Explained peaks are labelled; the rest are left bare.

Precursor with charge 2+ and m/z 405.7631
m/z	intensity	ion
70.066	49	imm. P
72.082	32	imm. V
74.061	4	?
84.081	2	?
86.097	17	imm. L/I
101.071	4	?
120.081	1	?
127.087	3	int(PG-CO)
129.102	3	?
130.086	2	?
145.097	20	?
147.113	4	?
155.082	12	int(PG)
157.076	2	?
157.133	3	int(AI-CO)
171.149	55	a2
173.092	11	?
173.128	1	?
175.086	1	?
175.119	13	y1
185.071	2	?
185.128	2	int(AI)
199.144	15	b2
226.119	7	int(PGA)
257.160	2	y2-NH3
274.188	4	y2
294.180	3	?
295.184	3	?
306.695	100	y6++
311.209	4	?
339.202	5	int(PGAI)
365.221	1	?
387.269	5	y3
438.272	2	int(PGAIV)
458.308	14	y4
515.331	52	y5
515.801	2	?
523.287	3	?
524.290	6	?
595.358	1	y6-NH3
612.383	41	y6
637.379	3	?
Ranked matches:
1. VVPGAIVR, probability 99%
Elemental formula: C37H67N11O9; Matched intensity: 84%; Cleavages seen: 6 of 7; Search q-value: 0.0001; Protein match: 2,3,4,5-tetrahydropyridine-2-carboxylate N-succinyltransferase (dapD, Q0RCS7); Protein's organism: Frankia alni; Neutral mass: 809.512 Da; Residues the ladder does not order: none

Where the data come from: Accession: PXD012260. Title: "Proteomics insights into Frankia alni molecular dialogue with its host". organism=Frankia alni ACN14a. enzyme=trypsin. The instrument used was Q Exactive.